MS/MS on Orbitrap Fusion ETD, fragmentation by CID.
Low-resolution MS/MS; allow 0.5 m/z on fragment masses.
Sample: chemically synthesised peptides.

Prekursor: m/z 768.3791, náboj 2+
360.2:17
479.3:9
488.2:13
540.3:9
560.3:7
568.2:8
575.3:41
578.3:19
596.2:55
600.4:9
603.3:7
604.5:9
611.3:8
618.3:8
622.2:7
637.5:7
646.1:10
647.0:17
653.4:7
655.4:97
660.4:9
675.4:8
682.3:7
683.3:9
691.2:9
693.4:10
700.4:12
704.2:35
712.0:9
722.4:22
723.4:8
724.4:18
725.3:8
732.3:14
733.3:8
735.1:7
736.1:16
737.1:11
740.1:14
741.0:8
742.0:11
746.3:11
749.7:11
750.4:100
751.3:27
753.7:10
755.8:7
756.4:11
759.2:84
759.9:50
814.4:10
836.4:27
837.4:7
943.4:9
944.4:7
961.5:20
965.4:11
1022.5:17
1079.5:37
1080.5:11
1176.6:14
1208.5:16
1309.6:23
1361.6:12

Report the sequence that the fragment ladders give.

The uncharged mass of the precursor at m/z 768.3791 (2+) is 1534.744 Da.

y series, read from the C-terminus, beginning at water plus a proton (19.018):
y ion 360.2: +341.2 = an unassigned stretch
y ion 488.2: +128.0 = K/Q
y ion 575.3: +87.1 = S
y ion 722.4: +147.1 = F
y ion 836.4: +114.0 = N
y ion 965.4: +129.0 = E
y ion 1022.5: +57.1 = G
y ion 1079.5: +57.0 = G
y ion 1208.5: +129.0 = E
y ion 1309.6: +101.1 = T
Mass difference, last y ion to MH+: 226.2 = possibly E + P, or L/I + L/I (order not shown)

For the b series, read from the N-terminus and start from a proton (1.007):
b ion 700.4: +699.4 = an unassigned stretch
b ion 814.4: +114.0 = N
b ion 961.5: +147.1 = F
b ion 1176.6: +215.1 = possibly K/Q + S, or N + T (order not shown)
b ion 1361.6: +185.0 = possibly A + N, or G + K/Q (order not shown)
Gap from the last b ion to MH+ - H2O: 156.1 = R

Partial sequence: (226.2 Da)TEGGENFS(K/Q)(185.0 Da)R.

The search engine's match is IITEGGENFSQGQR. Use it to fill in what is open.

Gap 226.2 -> II (226.168)
Gap 185.0 -> GQ (185.080)
The whole peptide comes to 1534.738 Da, against 1534.744 measured.

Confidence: confident, 99%
Labelled peaks:
655.4,y12 2+
759.2,precursor-H2O 2+
575.3,y5
1079.5,y10
836.4,y7
1309.6,y12
722.4,y6
961.5,b9
360.2,y3
1022.5,y9
1208.5,y11
1176.6,b11
488.2,y4
1361.6,b13
700.4,b7
965.4,y8
1080.5,y10 iso1
814.4,b8
540.3,y10 2+
712.0,y13 2+
943.4,b9-H2O
723.4,y6 iso1
682.3,b7-H2O
837.4,y7 iso1